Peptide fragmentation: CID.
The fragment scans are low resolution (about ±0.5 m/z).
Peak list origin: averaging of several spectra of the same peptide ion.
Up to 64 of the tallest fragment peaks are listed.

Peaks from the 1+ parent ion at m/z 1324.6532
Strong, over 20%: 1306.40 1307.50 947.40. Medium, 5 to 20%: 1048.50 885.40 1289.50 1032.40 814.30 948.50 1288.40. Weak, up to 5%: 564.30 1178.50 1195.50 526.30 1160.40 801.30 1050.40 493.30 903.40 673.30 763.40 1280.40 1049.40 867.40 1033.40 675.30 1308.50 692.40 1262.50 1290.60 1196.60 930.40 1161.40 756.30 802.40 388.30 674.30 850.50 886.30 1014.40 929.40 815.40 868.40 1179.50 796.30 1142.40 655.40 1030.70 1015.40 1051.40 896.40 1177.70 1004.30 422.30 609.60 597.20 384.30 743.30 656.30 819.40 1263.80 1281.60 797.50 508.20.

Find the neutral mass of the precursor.
1323.646 Da = 1 × (m/z − 1.00728).

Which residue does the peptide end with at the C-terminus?
The residue is lysine (K).

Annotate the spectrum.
{"y(7)": 763.40, "b(8)-H2O": 814.30, "b(8)-H2O isotope": 815.40, "b(9)-H2O": 885.40, "b(9)-H2O isotope": 886.30, "y(9)": 947.40, "y(9) isotope": 948.50, "b(10)-H2O": 1032.40, "b(10)-H2O isotope": 1033.40, "y(10)": 1048.50, "y(10) isotope": 1049.40}

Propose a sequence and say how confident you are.
EFTPSAQAAFQK, 0.99

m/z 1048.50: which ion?
Ion y(10) is the peak at m/z 1048.50: the last 10 residues (TPSAQAAFQK), charge 1+.